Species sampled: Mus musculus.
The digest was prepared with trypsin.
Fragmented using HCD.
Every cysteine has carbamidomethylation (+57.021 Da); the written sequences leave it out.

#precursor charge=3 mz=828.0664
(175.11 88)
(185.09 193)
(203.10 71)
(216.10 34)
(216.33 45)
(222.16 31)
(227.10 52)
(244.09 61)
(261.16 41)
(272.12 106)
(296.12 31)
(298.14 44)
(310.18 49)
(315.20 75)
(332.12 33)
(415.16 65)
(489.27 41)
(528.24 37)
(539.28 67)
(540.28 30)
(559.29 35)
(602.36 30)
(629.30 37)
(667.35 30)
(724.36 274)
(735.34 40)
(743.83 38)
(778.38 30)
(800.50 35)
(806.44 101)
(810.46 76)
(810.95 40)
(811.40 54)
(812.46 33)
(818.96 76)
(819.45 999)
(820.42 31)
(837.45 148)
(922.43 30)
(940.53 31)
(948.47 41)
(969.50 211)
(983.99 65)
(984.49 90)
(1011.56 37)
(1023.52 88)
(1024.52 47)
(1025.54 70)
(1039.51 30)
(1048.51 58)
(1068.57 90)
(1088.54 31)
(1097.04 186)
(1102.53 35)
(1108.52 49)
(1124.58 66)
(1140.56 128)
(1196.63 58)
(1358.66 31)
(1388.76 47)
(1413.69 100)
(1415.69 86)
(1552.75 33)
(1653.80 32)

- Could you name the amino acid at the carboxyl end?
  It is lysine (K).

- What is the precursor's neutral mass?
  2481.177 Da = 3 × (m/z − 1.00728).

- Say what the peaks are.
  y2 (310.18), y4 (539.28), y5 (667.35), y6 (724.36), y7 (837.45), y8 (1023.52), y9 (1124.58), y11 (1358.66), y12 (1415.69), y13 (1552.75), y14 (1653.80), y16++ (948.47), y17++ (983.99), y18++ (1048.51), y19++ (1097.04), y20++ (1140.56), b2 (203.10), y7-NH3 (820.42), y18-H2O++ (1039.51), b2-H2O (185.09), b3-H2O (272.12), a2 (175.11), PEA internal (298.14), y17++ isotope (984.49)

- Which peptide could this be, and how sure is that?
  TTSPEALETHGSFTWLGQTQYK (99%)
Likely also present: NEGCQVYGFLEVNK, charge 2, m/z 828.89; its peaks: b2 (244.09), y2 (261.16), y4 (489.27), y7 (806.44), y8 (969.50), y9 (1068.57), y10 (1196.63), y12 (1413.69)